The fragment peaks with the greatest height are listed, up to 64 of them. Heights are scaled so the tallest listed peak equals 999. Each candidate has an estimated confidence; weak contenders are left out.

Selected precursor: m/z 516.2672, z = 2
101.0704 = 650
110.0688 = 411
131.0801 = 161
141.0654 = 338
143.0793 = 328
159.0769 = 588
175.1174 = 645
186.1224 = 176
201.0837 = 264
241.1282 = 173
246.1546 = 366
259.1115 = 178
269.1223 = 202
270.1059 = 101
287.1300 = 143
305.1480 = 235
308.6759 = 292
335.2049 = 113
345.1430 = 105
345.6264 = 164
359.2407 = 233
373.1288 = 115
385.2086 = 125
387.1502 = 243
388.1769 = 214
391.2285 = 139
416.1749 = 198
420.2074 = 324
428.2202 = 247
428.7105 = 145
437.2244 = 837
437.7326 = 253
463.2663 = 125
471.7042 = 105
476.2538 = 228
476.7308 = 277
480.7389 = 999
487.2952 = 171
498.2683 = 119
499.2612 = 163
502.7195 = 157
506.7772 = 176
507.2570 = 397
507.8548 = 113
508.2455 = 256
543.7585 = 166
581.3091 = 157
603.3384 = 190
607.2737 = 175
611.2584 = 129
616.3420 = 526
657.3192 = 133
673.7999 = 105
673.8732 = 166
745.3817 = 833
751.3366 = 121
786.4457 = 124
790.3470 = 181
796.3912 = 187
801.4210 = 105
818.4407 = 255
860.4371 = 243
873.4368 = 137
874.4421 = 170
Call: ASEQDVRAR
Probability correct: 0.65
Not ruled out: ASQEDVRAR - 0.15
Fragment matches (first sequence):
101.0704 = 650 "imm(Q)"
110.0688 = 411 "?"
131.0801 = 161 "a(2)"
141.0654 = 338 "b(2)-H2O"
143.0793 = 328 "?"
159.0769 = 588 "b(2)"
175.1174 = 645 "y(1)"
186.1224 = 176 "?"
201.0837 = 264 "?"
241.1282 = 173 "?"
246.1546 = 366 "y(2)"
259.1115 = 178 "?"
269.1223 = 202 "?"
270.1059 = 101 "b(3)-H2O"
287.1300 = 143 "?"
305.1480 = 235 "?"
308.6759 = 292 "y(5)²⁺"
335.2049 = 113 "?"
345.1430 = 105 "?"
345.6264 = 164 "?"
359.2407 = 233 "?"
373.1288 = 115 "int. EQD"
385.2086 = 125 "?"
387.1502 = 243 "?"
388.1769 = 214 "a(4)"
391.2285 = 139 "?"
416.1749 = 198 "b(4)"
420.2074 = 324 "b(8)-H2O²⁺"
428.2202 = 247 "y(7)-H2O²⁺"
428.7105 = 145 "y(7)-NH3²⁺"
437.2244 = 837 "y(7)²⁺"
437.7326 = 253 "?"
463.2663 = 125 "?"
471.7042 = 105 "?"
476.2538 = 228 "?"
476.7308 = 277 "?"
480.7389 = 999 "y(8)²⁺"
487.2952 = 171 "?"
498.2683 = 119 "?"
499.2612 = 163 "?"
502.7195 = 157 "?"
506.7772 = 176 "?"
507.2570 = 397 "parent-H2O²⁺"
507.8548 = 113 "?"
508.2455 = 256 "?"
543.7585 = 166 "?"
581.3091 = 157 "?"
603.3384 = 190 "?"
607.2737 = 175 "?"
611.2584 = 129 "?"
616.3420 = 526 "y(5)"
657.3192 = 133 "?"
673.7999 = 105 "?"
673.8732 = 166 "?"
745.3817 = 833 "?"
751.3366 = 121 "?"
786.4457 = 124 "?"
790.3470 = 181 "?"
796.3912 = 187 "?"
801.4210 = 105 "?"
818.4407 = 255 "?"
860.4371 = 243 "?"
873.4368 = 137 "y(7)"
874.4421 = 170 "?"

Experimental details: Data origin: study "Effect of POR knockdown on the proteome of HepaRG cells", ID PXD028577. Source organism: Homo sapiens. Sample conditions: strain: HepaRG; material: differentiated HepaRG cells; genotype: vector control. The enzyme used for digestion was trypsin. Instrument of acquisition: 6550 iFunnel Q-TOF LC/MS.